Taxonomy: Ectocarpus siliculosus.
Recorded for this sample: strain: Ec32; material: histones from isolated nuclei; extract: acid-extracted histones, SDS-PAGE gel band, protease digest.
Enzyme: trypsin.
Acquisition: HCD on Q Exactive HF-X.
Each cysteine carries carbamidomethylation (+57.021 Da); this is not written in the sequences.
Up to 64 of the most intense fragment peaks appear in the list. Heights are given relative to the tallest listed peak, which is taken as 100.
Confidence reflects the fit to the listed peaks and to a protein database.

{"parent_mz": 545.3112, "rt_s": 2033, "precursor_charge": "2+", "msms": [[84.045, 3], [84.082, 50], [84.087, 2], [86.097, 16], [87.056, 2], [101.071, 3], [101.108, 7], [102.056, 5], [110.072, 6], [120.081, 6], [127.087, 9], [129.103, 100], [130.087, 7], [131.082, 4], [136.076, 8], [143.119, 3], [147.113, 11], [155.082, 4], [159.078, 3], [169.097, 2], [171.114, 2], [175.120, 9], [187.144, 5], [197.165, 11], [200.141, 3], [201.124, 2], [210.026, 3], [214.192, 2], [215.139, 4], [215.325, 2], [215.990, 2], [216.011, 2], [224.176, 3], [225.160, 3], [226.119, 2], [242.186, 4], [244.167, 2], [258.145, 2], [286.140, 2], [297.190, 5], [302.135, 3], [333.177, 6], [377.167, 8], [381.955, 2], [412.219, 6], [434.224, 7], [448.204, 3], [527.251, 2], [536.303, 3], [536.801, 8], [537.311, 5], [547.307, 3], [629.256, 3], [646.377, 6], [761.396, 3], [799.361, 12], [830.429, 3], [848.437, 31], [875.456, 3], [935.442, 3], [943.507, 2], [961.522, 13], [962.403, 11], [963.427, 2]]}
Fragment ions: imm(E-H2O) at 84.045, imm(K-NH3) at 84.082, imm(L/I) at 86.097, a1 at 101.108, imm(E) at 102.056, y1-H2O at 129.103, y1-NH3 at 130.087, y1 at 147.113, a2 at 214.192, b2-H2O at 224.176, b2-NH3 at 225.160, b2 at 242.186, y2-H2O at 258.145, internal SDV at 302.135, y3 at 333.177, y4 at 434.224, precursor-H2O++ at 536.303, precursor-NH3++ at 536.801, y5 at 547.307, y6 at 646.377, y7 at 761.396, y8-H2O at 830.429, y8 at 848.437, b9 at 943.507, y9 at 961.522
Putative IDs:
1. KISDVLTGEK - secure, 99%
Molecular formula: C47H84N12O17
Precursor mass error: +0.1 ppm
Explained intensity: 64%
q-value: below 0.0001
Taxon: Ectocarpus siliculosus
Precursor neutral mass: 1088.608 Da